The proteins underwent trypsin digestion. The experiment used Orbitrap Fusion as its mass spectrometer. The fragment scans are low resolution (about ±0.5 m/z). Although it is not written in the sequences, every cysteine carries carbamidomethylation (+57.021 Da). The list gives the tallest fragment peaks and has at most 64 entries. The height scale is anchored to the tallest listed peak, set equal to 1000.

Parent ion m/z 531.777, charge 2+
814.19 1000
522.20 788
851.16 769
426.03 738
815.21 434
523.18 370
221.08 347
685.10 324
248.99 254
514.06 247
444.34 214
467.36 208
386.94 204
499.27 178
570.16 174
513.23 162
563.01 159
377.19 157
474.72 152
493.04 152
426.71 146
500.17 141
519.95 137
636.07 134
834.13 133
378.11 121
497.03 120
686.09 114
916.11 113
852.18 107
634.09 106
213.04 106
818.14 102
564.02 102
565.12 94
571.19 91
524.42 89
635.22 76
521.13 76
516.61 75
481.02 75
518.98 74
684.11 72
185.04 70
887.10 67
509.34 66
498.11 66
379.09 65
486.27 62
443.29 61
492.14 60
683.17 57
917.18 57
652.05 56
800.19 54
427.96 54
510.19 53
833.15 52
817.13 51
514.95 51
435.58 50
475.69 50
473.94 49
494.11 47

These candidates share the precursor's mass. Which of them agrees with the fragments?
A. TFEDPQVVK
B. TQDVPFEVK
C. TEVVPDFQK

Selected: A, TFEDPQVVK. Matched b and y ions: 9 for A, 6 for B and 3 for C.

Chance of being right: 98%
Peak annotations:
  221.08 a2
  248.99 b2
  493.04 b4
  494.11 b4 iso1
  570.16 y5
  685.10 y6
  686.09 y6 iso1
  800.19 b7-NH3
  814.19 y7
  815.21 y7 iso1
  817.13 b7